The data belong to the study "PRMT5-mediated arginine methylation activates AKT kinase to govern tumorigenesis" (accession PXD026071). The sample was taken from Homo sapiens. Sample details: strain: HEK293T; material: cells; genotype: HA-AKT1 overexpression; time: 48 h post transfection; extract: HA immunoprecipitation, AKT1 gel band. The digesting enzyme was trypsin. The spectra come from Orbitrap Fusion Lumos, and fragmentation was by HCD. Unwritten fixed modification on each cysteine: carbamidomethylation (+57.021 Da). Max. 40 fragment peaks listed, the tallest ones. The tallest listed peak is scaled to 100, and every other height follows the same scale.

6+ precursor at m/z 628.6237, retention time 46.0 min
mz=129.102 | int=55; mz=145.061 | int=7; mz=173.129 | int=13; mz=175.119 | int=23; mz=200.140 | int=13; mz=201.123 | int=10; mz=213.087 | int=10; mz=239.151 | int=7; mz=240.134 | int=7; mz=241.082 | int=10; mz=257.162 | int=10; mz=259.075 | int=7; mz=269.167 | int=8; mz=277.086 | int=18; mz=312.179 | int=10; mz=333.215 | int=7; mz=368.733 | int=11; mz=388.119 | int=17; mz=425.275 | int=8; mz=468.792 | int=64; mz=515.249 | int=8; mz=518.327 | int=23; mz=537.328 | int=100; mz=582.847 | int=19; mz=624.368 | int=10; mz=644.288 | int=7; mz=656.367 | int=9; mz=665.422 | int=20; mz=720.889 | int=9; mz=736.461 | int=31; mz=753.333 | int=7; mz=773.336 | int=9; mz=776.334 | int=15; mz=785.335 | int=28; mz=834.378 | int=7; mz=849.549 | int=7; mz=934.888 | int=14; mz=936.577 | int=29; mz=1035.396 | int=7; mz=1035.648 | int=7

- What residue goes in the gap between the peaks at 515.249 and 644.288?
  gap=129.039; residue=glutamate (E); residue mass=129.043

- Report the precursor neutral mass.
  3765.699 Da [(m/z − 1.00728) × 6].

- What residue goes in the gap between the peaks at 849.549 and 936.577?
  Peak-to-peak difference 87.028; matches serine (S), residue mass 87.032.

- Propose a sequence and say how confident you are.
  KQEEEEM(ox)DFRSGSPSDNSGAEEM(ox)EVSLAKPKHR (prob. 99%)

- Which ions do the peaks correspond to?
  537.33  y4
468.79  y8²⁺
736.46  y6
936.58  y8
785.34  b13²⁺
175.12  y1
518.33  y9²⁺
665.42  y5
582.85  y10²⁺
277.09  int. EM(ox)
934.89  b16²⁺
200.14  int. AK
173.13  int. SL-CO
368.73  y6²⁺
312.18  y2
624.37  y11-CH4SO²⁺
201.12  int. SL
257.16  b2
656.37  y11²⁺
773.34  b6
720.89  y12²⁺
269.17  y4²⁺
515.25  b4
425.28  y7²⁺
644.29  b5
1035.40  b8
240.13  b2-NH3
259.08  int. EM(ox)-H2O
333.22  y5²⁺
239.15  b2-H2O
145.06  int. SG
1035.65  y9
849.55  y7

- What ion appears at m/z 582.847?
  Peak m/z 582.847 -> y10²⁺: the last 10 residues (EVSLAKPKHR), charge 2+.

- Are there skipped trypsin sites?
  3 left uncut: after K1, R10 and K31.

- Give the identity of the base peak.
  The peak at m/z 537.328 is assigned to y4, which represents the last 4 residues (PKHR), charge 1+.

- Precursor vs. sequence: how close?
  The m/z calculates to 628.6214, so the error is +3.7 ppm.